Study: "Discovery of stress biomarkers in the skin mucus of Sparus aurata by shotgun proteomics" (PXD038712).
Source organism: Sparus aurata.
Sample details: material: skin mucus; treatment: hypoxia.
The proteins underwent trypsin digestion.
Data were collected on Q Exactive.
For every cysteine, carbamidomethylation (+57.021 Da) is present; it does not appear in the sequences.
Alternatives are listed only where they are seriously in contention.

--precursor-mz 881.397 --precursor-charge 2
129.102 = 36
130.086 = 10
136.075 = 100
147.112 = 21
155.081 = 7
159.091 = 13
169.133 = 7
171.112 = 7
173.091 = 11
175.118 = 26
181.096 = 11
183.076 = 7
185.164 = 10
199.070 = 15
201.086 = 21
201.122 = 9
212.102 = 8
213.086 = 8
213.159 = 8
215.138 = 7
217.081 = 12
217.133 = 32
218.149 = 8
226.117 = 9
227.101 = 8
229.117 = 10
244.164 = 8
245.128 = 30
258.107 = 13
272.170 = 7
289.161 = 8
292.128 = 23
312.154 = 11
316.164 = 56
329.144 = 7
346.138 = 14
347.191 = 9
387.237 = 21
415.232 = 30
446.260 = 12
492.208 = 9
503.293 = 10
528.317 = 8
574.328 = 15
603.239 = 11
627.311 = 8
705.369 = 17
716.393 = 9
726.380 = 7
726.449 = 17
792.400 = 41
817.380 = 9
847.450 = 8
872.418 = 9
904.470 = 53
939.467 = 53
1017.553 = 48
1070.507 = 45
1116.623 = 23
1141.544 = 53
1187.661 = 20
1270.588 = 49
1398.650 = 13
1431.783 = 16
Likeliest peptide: EAYQEAMFSMATLNR
Conf.: very strong
Competing matches: none found
Molecular formula: C75H116N20O25S2; Monoisotopic mass: 1760.7862 Da; Protein's organism: Sparus aurata
Matched peaks:
129.102 = 36 [?]
130.086 = 10 [?]
136.075 = 100 [Imm-Y]
147.112 = 21 [?]
155.081 = 7 [?]
159.091 = 13 [?]
169.133 = 7 [?]
171.112 = 7 [?]
173.091 = 11 [a2]
175.118 = 26 [y1]
181.096 = 11 [?]
183.076 = 7 [b2-H2O]
185.164 = 10 [?]
199.070 = 15 [?]
201.086 = 21 [b2]
201.122 = 9 [?]
212.102 = 8 [?]
213.086 = 8 [?]
213.159 = 8 [?]
215.138 = 7 [int TL]
217.081 = 12 [?]
217.133 = 32 [?]
218.149 = 8 [?]
226.117 = 9 [?]
227.101 = 8 [?]
229.117 = 10 [?]
244.164 = 8 [?]
245.128 = 30 [?]
258.107 = 13 [int QE]
272.170 = 7 [?]
289.161 = 8 [y2]
292.128 = 23 [int YQ]
312.154 = 11 [?]
316.164 = 56 [?]
329.144 = 7 [int QEA]
346.138 = 14 [b3-H2O]
347.191 = 9 [?]
387.237 = 21 [?]
415.232 = 30 [?]
446.260 = 12 [?]
492.208 = 9 [b4]
503.293 = 10 [y4]
528.317 = 8 [?]
574.328 = 15 [y5]
603.239 = 11 [b5-H2O]
627.311 = 8 [?]
705.369 = 17 [y6]
716.393 = 9 [?]
726.380 = 7 [?]
726.449 = 17 [?]
792.400 = 41 [y7]
817.380 = 9 [?]
847.450 = 8 [?]
872.418 = 9 [?]
904.470 = 53 [?]
939.467 = 53 [y8]
1017.553 = 48 [?]
1070.507 = 45 [y9]
1116.623 = 23 [?]
1141.544 = 53 [y10]
1187.661 = 20 [?]
1270.588 = 49 [y11]
1398.650 = 13 [y12]
1431.783 = 16 [?]
Another precursor seems to contribute: ESIPFAVIGSNTVVEAK, 2+, precursor 880.97. Ions: y1 147.112, b2 217.081, y2 218.149, y3 347.191, y4 446.260, y8 847.450, y9 904.470, y10 1017.553, y11 1116.623, y12 1187.661, y14 1431.783